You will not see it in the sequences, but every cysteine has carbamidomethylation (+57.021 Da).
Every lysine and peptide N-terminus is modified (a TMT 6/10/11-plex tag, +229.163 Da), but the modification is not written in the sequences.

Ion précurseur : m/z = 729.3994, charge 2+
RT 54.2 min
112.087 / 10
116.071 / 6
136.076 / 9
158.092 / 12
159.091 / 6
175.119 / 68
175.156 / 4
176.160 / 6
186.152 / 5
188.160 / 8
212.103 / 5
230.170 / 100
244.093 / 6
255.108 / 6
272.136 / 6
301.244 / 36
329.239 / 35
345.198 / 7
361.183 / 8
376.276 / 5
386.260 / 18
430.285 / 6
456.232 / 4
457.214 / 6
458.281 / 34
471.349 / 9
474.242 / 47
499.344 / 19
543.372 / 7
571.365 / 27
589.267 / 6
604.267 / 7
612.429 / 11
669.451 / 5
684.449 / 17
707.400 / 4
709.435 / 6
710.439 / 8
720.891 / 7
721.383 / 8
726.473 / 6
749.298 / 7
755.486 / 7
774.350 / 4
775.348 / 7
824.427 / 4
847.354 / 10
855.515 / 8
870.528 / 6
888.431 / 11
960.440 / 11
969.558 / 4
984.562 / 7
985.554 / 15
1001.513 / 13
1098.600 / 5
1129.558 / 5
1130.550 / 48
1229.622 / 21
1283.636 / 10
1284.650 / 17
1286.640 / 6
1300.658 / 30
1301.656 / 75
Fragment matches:
ion	m/z
R-NH3 immonium	112.087
y1-NH3	158.092
y1	175.119
intact tag	230.170
y2-NH3	272.136
a1	301.244
b1	329.239
a2	430.285
y4-H2O	456.232
y4-NH3	457.214
b2	458.281
y4	474.242
a3	543.372
b3	571.365
y5	589.267
b4	684.449
p-NH3 2+	720.891
b5	755.486
y7	774.350
b7	984.562
y10	1129.558
Candidate sequences:
#1 VEIIANDQGNR, 0.65
#2 VEILANDQGNR, 0.35
These differ only by I and L, which have the same mass.
Measured neutral mass: 1456.784 Da

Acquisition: Sample species: Homo sapiens. The proteins underwent trypsin digestion. Precursors were fragmented using HCD.